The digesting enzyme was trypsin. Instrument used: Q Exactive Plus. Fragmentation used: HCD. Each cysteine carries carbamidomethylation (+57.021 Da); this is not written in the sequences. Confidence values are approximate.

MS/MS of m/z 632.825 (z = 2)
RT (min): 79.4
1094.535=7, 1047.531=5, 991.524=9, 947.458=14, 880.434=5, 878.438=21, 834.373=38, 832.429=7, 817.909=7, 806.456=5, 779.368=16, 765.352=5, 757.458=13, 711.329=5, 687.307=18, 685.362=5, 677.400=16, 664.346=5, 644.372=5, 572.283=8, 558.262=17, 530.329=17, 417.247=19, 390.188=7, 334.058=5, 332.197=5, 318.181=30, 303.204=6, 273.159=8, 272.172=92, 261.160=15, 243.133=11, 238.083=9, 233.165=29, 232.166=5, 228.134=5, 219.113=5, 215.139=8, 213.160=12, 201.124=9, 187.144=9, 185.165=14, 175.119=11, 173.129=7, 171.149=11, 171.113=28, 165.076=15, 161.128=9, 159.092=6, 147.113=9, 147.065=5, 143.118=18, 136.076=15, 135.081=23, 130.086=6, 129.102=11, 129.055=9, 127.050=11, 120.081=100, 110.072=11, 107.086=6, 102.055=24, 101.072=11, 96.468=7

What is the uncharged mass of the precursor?
1263.635 Da [(m/z − 1.00728) × 2].

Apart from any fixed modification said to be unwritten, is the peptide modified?
No, nothing to report.

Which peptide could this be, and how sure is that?
VAFLFEGNDPR
Est. probability: 0.90

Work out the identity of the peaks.
102.06 immonium E | 120.08 immonium F | 143.12 a2 | 171.11 b2 | 175.12 y1 | 219.11 internal-AF | 233.17 internal-FL-CO | 261.16 internal-FL | 272.17 y2 | 318.18 b3 | 332.20 internal-AFL | 558.26 y5 | 687.31 y6 | 834.37 y7 | 878.44 b8 | 947.46 y8 | 1094.54 y9

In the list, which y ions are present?
y1, y2, y5, y6, y7, y8 and y9.